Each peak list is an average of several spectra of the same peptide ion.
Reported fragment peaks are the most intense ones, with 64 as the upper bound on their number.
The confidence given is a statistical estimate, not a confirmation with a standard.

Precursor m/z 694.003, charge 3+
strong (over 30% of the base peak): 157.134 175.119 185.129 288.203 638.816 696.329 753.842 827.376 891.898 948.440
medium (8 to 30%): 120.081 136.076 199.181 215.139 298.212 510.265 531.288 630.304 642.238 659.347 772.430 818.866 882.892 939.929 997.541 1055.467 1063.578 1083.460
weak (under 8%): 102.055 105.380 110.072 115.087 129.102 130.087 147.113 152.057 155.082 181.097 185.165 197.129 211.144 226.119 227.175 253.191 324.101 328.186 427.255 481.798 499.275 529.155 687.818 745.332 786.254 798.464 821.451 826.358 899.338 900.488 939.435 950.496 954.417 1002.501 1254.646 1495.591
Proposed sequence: ALLEFDDQEPQLQNEIR with a sodium ion in place of a proton (+21.982 Da); the site is not settled (0.99)
Protein's organism: Escherichia coli
Explained peaks:
175.119	y1
288.203	y2
531.288	y4
659.347	y5
772.430	y6
900.488	y7
997.541	y8
499.275	y8^2
1254.646	y10
696.329	y11^2
753.842	y12^2
827.376	y13^2
891.898	y14^2
948.440	y15^2
185.129	b2
298.212	b3
427.255	b4
826.358	b7
954.417	b8
1083.460	b9
687.818	y11-NH3^2
745.332	y12-NH3^2
818.866	y13-NH3^2
882.892	y14-H2O^2
939.435	y15-H2O^2
939.929	y15-NH3^2
157.134	a2
1055.467	a9
199.181	internal-LL-CO
226.119	internal-PQ
227.175	internal-LL
529.155	internal-EFDD[Cation:Na]
102.055	imm(E)
120.081	imm(F)

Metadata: The biological source of the sample is Escherichia coli. The fragmentation method was HCD.